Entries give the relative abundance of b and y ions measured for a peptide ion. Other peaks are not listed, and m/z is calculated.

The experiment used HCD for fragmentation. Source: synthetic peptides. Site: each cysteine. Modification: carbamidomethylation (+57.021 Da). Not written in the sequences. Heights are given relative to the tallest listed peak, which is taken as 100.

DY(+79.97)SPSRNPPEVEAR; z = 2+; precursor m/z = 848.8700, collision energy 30
175.119 14 [y_1]
246.156 41 [y_2]
359.064 4 [b_2]
375.199 5 [y_3]
474.267 14 [y_4]
534.283 3 [y_9^2]
626.326 19 [y_11^2]
669.842 9 [y_12^2]
700.362 4 [y_6]
786.282 10 [b_6]
791.357 100 [y_13^2]
797.415 61 [y_7]
900.325 41 [b_7]
911.458 18 [y_8]
1223.473 10 [b_10]
1322.541 3 [b_11]
1451.584 23 [b_12]
1522.621 4 [b_13]

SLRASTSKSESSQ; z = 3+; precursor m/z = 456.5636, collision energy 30
147.076 100 [y_1]
234.108 16 [y_2]
357.224 12 [b_3]
416.238 7 [b_8^2]
428.262 12 [b_4]
459.754 13 [b_9^2]
515.294 23 [b_5]
524.275 23 [b_10^2]
567.791 21 [b_11^2]
584.284 15 [y_11^2]
611.307 18 [b_12^2]
616.341 26 [b_6]
703.373 36 [b_7]
831.468 16 [b_8]
918.500 13 [b_9]

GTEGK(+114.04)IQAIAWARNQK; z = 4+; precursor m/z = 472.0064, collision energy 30
147.113 27 [y_1]
159.076 35 [b_2]
275.171 20 [y_2]
294.143 4 [b_5^2]
350.685 7 [b_6^2]
389.214 4 [y_3]
401.720 28 [y_6^2]
437.238 63 [y_7^2]
493.780 55 [y_8^2]
514.295 8 [y_12^3]
529.299 100 [y_9^2]
533.302 16 [y_13^3]
542.293 5 [b_10^2]
545.315 11 [y_4]
576.316 9 [y_14^3]
587.278 23 [b_5]
593.328 70 [y_10^2]
616.353 36 [y_5]
649.870 40 [y_11^2]
700.362 12 [b_6]
802.432 39 [y_6]
873.469 59 [y_7]
986.553 7 [y_8]
1057.590 5 [y_9]

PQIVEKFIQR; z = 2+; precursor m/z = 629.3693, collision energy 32
175.119 13 [y_1]
226.119 100 [b_2]
303.178 6 [y_2]
339.203 42 [b_3]
416.262 6 [y_3]
438.271 9 [b_4]
460.272 3 [y_7^2]
516.814 10 [y_8^2]
563.330 19 [y_4]
567.314 4 [b_5]
580.843 13 [y_9^2]
691.425 27 [y_5]
820.468 46 [y_6]
919.536 78 [y_7]
1032.620 78 [y_8]
1160.679 10 [y_9]

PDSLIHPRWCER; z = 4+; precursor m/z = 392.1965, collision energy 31
175.119 10 [y_1]
213.087 6 [b_2]
300.119 13 [b_3]
301.813 2 [y_6^3]
304.162 1 [y_2]
332.177 1 [b_6^2]
347.500 7 [y_7^3]
403.690 3 [y_5^2]
413.203 12 [b_4]
422.889 1 [y_9^3]
451.900 2 [y_10^3]
452.216 100 [y_6^2]
464.192 2 [y_3]
490.242 2 [y_11^3]
520.746 42 [y_7^2]
526.287 2 [b_5]
577.288 39 [y_8^2]
633.830 16 [y_9^2]
650.271 7 [y_4]
677.346 4 [y_10^2]

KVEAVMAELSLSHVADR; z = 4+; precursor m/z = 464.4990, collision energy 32
175.119 41 [y_1]
228.171 3 [b_2]
290.146 3 [y_2]
299.159 26 [y_5^2]
342.675 38 [y_6^2]
357.213 7 [b_3]
361.183 34 [y_3]
399.217 24 [y_7^2]
428.250 31 [b_4]
442.733 83 [y_8^2]
460.251 44 [y_4]
527.319 100 [b_5]
563.796 21 [y_10^2]
597.310 42 [y_5]
599.315 38 [y_11^2]
658.359 44 [b_6]
664.835 6 [y_12^2]
684.342 74 [y_6]
729.396 19 [b_7]
797.426 26 [y_7]
858.439 13 [b_8]
884.458 43 [y_8]
997.543 11 [y_9]

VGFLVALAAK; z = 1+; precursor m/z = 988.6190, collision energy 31
218.150 29 [y_2]
289.187 28 [y_3]
304.166 53 [b_3]
402.271 73 [y_4]
417.250 100 [b_4]
473.308 70 [y_5]
516.318 44 [b_5]
572.377 34 [y_6]
587.355 56 [b_6]
700.439 26 [b_7]
771.476 53 [b_8]

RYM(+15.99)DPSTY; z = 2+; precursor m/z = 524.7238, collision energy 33
182.081 66 [y_1]
283.129 27 [y_2]
320.172 3 [b_2]
340.147 1 [b_5^2]
383.663 2 [b_6^2]
467.207 12 [b_3]
582.234 100 [b_4]
679.287 13 [b_5]
766.319 31 [b_6]
867.367 24 [b_7]

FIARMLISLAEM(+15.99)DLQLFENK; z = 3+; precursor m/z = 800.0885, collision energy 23
147.113 33 [y_1]
261.160 67 [b_2]
390.198 78 [y_3]
466.773 11 [b_8^2]
523.315 11 [b_9^2]
537.267 100 [y_4]
558.834 22 [b_10^2]
577.282 22 [y_9^2]
623.355 33 [b_11^2]
641.803 22 [y_10^2]
650.351 67 [y_5]
677.321 22 [y_11^2]
732.423 22 [b_6]
754.386 44 [b_13^2]
777.379 11 [y_13^2]
778.409 56 [y_6]
810.928 22 [b_14^2]
845.507 67 [b_7]
874.957 44 [b_15^2]
891.493 22 [y_7]
931.499 56 [b_16^2]
1005.034 11 [b_17^2]
1006.520 44 [y_8]
1116.660 33 [b_10]
1153.556 33 [y_9]
1245.702 22 [b_11]
1282.598 33 [y_10]
1353.635 11 [y_11]

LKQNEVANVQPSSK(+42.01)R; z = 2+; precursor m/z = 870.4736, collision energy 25
175.119 6 [y_1]
242.186 14 [b_2]
345.224 4 [y_2]
370.245 5 [b_3]
519.289 4 [y_4]
613.330 17 [b_5]
616.341 100 [y_5]
712.399 34 [b_6]
744.400 53 [y_6]
749.884 15 [y_13^2]
783.436 19 [b_7]
813.932 22 [y_14^2]
843.468 13 [y_7]
897.479 12 [b_8]
957.511 27 [y_8]
996.547 25 [b_9]
1028.548 51 [y_9]
1124.606 44 [b_10]
1127.617 28 [y_10]
1256.659 7 [y_11]
1370.702 19 [y_12]
1498.761 17 [y_13]
1565.828 4 [b_14]

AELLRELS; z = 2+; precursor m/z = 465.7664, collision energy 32
106.050 9 [y_1]
201.087 45 [b_2]
219.134 10 [y_2]
314.171 5 [b_3]
356.703 1 [b_6^2]
365.727 2 [y_6^2]
504.278 18 [y_4]
583.356 4 [b_5]
617.362 47 [y_5]
712.399 20 [b_6]
730.446 100 [y_6]
825.483 5 [b_7]
859.488 11 [y_7]

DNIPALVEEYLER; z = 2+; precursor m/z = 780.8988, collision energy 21
175.119 1 [y_1]
230.077 51 [b_2]
304.162 2 [y_2]
343.161 26 [b_3]
417.246 2 [y_3]
440.214 1 [b_4]
511.251 2 [b_5]
580.309 2 [y_4]
609.822 100 [y_10^2]
624.335 6 [b_6]
666.364 8 [y_11^2]
709.352 3 [y_5]
723.404 5 [b_7]
838.394 11 [y_6]
937.463 11 [y_7]
1050.547 4 [y_8]
1121.584 3 [y_9]
1218.636 67 [y_10]

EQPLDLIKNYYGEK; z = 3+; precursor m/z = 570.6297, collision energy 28
147.113 2 [y_1]
258.108 7 [b_2]
333.177 2 [y_3]
451.224 3 [y_7^2]
496.240 2 [y_4]
507.766 2 [y_8^2]
564.308 4 [y_9^2]
621.822 12 [y_10^2]
659.304 1 [y_5]
678.364 8 [y_11^2]
726.890 100 [y_12^2]
773.346 4 [y_6]
901.441 4 [y_7]
1014.525 2 [y_8]
1242.636 2 [y_10]